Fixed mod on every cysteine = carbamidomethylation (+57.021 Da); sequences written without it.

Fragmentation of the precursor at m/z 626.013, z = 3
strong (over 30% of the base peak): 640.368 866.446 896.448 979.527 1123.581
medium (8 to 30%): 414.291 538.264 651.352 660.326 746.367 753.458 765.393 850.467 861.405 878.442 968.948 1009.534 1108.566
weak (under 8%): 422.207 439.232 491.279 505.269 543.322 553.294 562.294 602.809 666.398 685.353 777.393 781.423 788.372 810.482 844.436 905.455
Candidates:
1) GGPNLKVDDLNLPEIGPK 90%
Modified residues: none
Calculated monoisotopic mass: 1875.0102 Da
Explained intensity: 51%
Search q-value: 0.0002
Order taken from the database: G1-L5, K6-V7, E14-K18
Interpreted peaks:
ion	m/z
y6	640.368
b9	896.448
b11	1123.581
b10	1009.534
y7	753.458
b9-H2O	878.442
y8-NH3	850.467
y5	543.322
b8	781.423
b5-NH3	422.207
b10^2	505.269
b7	666.398
b5	439.232
b11-H2O^2	553.294
b11^2	562.294
Looks chimeric with: AAELTNLFESR (2+, m/z 625.82): y4 538.264, y5 651.352, y6 765.393, y7 866.446, y8 979.527, y9 1108.566

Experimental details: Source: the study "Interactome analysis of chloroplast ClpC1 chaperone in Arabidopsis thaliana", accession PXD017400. Sample source (organism): Arabidopsis thaliana. Recorded for this sample: material: rosette leaf, StrepTactin affinity eluate. Peptides were generated by digestion with trypsin. For these measurements the instrument was Q Exactive.